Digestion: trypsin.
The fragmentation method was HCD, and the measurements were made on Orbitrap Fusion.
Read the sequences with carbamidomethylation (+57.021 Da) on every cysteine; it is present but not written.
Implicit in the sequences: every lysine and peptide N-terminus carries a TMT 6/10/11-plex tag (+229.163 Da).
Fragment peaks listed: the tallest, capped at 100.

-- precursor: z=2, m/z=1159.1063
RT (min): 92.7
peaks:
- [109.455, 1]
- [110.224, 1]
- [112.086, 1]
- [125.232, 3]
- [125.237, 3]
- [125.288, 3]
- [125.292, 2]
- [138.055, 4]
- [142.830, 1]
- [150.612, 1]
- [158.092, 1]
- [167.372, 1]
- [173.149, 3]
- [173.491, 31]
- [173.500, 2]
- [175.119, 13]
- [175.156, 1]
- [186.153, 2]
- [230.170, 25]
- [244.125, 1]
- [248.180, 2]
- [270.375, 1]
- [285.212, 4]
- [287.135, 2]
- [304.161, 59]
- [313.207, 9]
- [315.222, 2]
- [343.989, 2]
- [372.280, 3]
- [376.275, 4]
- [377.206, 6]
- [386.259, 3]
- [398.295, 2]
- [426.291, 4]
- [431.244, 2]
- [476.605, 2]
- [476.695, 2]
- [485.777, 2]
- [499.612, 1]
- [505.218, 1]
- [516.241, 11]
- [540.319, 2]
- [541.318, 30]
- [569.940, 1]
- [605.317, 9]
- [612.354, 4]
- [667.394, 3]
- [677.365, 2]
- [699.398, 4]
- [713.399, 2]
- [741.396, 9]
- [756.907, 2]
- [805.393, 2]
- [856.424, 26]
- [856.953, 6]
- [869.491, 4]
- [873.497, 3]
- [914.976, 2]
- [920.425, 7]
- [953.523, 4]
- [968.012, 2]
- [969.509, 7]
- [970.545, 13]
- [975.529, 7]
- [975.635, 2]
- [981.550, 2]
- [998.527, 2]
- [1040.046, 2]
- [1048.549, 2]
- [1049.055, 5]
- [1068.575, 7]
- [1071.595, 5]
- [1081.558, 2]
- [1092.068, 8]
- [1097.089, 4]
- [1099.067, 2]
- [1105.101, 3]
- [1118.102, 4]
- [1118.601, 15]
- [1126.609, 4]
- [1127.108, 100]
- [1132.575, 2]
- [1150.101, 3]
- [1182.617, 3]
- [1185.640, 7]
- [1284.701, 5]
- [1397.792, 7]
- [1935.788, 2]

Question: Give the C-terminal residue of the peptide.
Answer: The residue is arginine (R).

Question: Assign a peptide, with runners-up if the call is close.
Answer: M(ox)LDAEDIVNTPKPDER
Confidence in the match: very strong
Other contenders: none close

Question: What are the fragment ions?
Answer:
112.086	imm. R-NH3
158.092	y1-NH3
175.119	y1
230.170	tag ion
287.135	y2-NH3
304.161	y2
377.206	b1
426.291	b2-CH4SO
516.241	y4
541.318	b3-CH4SO
605.317	b3
612.354	b4-CH4SO
667.394	internal PKPD
699.398	y10^2+
741.396	b5-CH4SO
756.907	y11^2+
805.393	b5
856.424	b6-CH4SO
856.953	y13^2+
873.497	y5
920.425	b6
953.523	y6-NH3
969.509	b7-CH4SO
970.545	y6
998.527	b14-H2O^2+
1068.575	b8-CH4SO
1071.595	y7
1127.108	parent-CH4SO^2+
1132.575	b8
1150.101	parent-H2O^2+
1182.617	b9-CH4SO
1185.640	y8
1284.701	y9
1397.792	y10

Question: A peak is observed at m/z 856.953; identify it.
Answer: m/z 856.953 corresponds to y13^2+, i.e. the last 13 residues (AEDIVNTPKPDER), charge 2+.

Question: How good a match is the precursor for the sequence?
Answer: Theory gives m/z 1159.1091; the error is then -2.4 ppm.